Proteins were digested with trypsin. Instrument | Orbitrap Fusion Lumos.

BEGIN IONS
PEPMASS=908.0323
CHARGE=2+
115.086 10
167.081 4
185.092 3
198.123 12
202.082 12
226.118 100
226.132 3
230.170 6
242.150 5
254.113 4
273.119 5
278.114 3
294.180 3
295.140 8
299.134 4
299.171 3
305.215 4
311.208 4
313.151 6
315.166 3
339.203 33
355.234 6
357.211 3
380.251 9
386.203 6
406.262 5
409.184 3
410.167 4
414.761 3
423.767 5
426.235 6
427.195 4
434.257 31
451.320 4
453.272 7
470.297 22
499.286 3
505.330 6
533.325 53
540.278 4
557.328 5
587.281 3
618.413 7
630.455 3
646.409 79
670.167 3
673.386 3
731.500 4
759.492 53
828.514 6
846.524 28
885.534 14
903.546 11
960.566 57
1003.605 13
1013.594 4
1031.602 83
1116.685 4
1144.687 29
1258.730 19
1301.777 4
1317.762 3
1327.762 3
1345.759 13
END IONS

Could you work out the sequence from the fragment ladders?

At charge 2+, a precursor m/z of 908.0323 gives a neutral mass of 1814.050 Da.

From a start of one proton (1.007), the b ions read from the N-terminal end:
b1 434.257: +433.250 = E with the terminal +304.21
b2 533.325: +99.068 = V
b3 646.409: +113.084 = L/I
b4 759.492: +113.083 = L/I
b5 846.524: +87.032 = S
b6 903.546: +57.022 = G
b7 960.566: +57.020 = G
b8 1031.602: +71.036 = A
b9 1144.687: +113.085 = L/I
b10 1258.730: +114.043 = N
b11 1345.759: +87.029 = S
From: last b ion; to: whole peptide (MH+ - H2O); difference: 451.29 = unidentified residues

Reading, N- to C-terminus: (+304.21)-EVLLSGGALNS[gap 451.29] (unresolved stretches are given as masses). Read L as L or I.

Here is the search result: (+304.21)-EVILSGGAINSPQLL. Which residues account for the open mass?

451.29: PQLL, 451.279 by calculation
Its calculated mass is 1814.047 Da, and the precursor gives 1814.050.

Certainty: 99%
Peak annotations: 167.081 int(SP-H2O), 185.092 int(SP), 198.123 int(PQ-CO), 202.082 int(NS), 226.118 int(PQ), 242.150 int(QL), 273.119 int(SGGA), 295.140 int(SPQ-H2O), 299.134 int(NSP), 299.171 int(AIN), 305.215 cleaved tag, 313.151 int(SPQ), 315.166 int(INS), 339.203 int(PQL), 355.234 y3-H2O, 386.203 int(AINS), 406.262 a1, 426.235 int(SPQL), 427.195 int(NSPQ), 434.257 b1, 453.272 y4-NH3, 470.297 y4, 505.330 a2, 533.325 b2, 557.328 y5, 618.413 a3, 646.409 b3, 731.500 a4, 759.492 b4, 828.514 b5-H2O, 846.524 b5, 885.534 b6-H2O, 903.546 b6, 960.566 b7, 1003.605 a8, 1013.594 b8-H2O, 1031.602 b8, 1144.687 b9, 1258.730 b10, 1317.762 a11, 1327.762 b11-H2O, 1345.759 b11